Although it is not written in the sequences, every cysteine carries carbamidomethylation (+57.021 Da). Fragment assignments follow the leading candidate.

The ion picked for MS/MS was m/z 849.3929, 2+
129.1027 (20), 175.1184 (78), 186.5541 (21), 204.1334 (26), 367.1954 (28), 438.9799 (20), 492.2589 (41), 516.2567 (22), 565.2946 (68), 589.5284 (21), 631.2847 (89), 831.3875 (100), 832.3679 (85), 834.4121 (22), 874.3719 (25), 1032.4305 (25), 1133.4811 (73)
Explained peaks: 204.13 (y2); 367.20 (y3); 565.29 (y5); 516.26 (b4); 631.28 (b5); 874.37 (b7); 1032.43 (b9); 1133.48 (b10); 129.10 (y1-H2O)
Candidate sequences:
1) RMEVDQDSATPTYGK [99%]
Formula: C70H112N20O27S | Calculated monoisotopic mass: 1696.7726 Da | Mass error: -0.8 ppm | Explained intensity: 49% | Cleavages seen: 7 of 14 | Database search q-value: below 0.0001 | Species: Myxococcus xanthus | Observed mass: 1696.771 Da

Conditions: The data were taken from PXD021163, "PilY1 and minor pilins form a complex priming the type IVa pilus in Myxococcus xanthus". Organism(s): Myxococcus xanthus DK 1622. Recorded for this sample: strain: DK1622 derivative. The digestion used trypsin. Data acquired on Q Exactive.